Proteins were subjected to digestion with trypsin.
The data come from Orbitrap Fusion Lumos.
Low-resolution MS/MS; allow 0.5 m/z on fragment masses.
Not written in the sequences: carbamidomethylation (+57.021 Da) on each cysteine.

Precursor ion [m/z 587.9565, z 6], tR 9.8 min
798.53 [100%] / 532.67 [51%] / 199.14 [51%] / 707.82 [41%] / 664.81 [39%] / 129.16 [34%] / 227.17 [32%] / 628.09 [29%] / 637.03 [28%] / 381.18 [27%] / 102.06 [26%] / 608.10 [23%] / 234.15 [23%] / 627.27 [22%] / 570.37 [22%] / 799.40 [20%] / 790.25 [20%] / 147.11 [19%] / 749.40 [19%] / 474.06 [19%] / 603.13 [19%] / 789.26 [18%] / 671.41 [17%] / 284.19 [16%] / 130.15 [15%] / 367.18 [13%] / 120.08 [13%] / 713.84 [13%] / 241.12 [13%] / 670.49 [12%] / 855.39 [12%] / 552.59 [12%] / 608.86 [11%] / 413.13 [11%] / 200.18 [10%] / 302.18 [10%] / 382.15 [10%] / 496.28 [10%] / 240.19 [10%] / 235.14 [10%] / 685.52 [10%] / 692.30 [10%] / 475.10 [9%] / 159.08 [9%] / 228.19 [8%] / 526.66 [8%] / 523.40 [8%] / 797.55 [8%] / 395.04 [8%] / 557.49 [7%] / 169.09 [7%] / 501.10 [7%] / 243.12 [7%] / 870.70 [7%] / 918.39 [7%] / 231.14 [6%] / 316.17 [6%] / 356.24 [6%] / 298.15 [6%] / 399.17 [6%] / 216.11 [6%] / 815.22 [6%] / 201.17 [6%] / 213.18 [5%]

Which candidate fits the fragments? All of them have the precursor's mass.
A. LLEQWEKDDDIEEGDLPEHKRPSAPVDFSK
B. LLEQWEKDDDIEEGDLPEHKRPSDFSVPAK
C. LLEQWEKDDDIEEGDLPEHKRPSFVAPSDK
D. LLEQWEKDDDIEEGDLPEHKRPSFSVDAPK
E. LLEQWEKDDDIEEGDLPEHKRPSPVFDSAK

A fits best.

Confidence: 99%
Fragment annotation: 120.08: F immonium, 129.16: y1-H2O, 147.11: y1, 159.08: W immonium, 199.14: a2, 216.11: y2-H2O, 227.17: b2, 234.15: y2, 298.15: y5^2, 356.24: b3, 381.18: y3, 382.15: y3 13C, 496.28: y4, 637.03: b10^2, 670.49: b5 or y18^3, 692.30: y6